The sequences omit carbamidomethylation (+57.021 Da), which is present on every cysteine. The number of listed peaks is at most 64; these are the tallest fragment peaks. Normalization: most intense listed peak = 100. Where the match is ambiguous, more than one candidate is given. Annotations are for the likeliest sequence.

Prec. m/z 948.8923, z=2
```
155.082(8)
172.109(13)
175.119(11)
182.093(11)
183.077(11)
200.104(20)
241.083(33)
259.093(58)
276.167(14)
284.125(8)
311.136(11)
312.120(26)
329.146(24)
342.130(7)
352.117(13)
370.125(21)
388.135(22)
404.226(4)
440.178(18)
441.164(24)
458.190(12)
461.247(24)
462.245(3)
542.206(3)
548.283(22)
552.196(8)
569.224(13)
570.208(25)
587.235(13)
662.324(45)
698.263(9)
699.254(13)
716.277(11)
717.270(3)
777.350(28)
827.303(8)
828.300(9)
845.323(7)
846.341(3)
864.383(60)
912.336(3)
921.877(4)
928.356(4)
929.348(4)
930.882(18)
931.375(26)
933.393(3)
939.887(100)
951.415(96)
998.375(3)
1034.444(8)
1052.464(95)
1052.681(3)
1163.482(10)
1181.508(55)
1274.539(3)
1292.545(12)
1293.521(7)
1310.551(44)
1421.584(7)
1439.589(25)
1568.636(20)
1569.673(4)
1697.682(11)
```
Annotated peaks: [(175.119, "y_1 +R"), (276.167, "y_2 +T"), (404.226, "y_3 +Q"), (461.247, "y_4 +G"), (548.283, "y_5 +S"), (662.324, "y_6 +N"), (777.350, "y_7 +D"), (864.383, "y_8 +S"), (951.415, "y_9 +S"), (1052.464, "y_10 +T"), (1181.508, "y_11 +E"), (1310.551, "y_12 +E"), (1439.589, "y_13 +E"), (1568.636, "y_14 +E"), (1697.682, "y_15 +E"), (200.104, "b_2 +QA"), (329.146, "b_3 +E"), (458.190, "b_4 +E"), (587.235, "b_5 +E"), (716.277, "b_6 +E"), (845.323, "b_7 +E"), (1034.444, "y_10-H2O"), (1292.545, "y_12-H2O"), (1293.521, "y_12-NH3"), (1421.584, "y_13-H2O"), (182.093, "b_2-H2O"), (183.077, "b_2-NH3"), (311.136, "b_3-H2O"), (312.120, "b_3-NH3"), (440.178, "b_4-H2O"), (441.164, "b_4-NH3"), (569.224, "b_5-H2O"), (570.208, "b_5-NH3"), (698.263, "b_6-H2O"), (699.254, "b_6-NH3"), (827.303, "b_7-H2O"), (828.300, "b_7-NH3"), (928.356, "b_8-H2O"), (929.348, "b_8-NH3"), (172.109, "a_2"), (939.887, "prec-H2O²⁺"), (241.083, "internal EE-H2O"), (259.093, "internal EE"), (370.125, "internal EEE-H2O"), (388.135, "internal EEE")]
Leading candidate: QAEEEEETSSDNSGQTR - very high
Mods: none
Molecular formula: C71H113N23O38
Calculated monoisotopic mass: 1895.7617 Da
Precursor error: +4.4 ppm
Explained intensity: 89%
Measured neutral mass: 1895.770 Da
Residues the ladder does not order: Q1-A2

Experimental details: Biological source: Homo sapiens. Peptides were fragmented with HCD.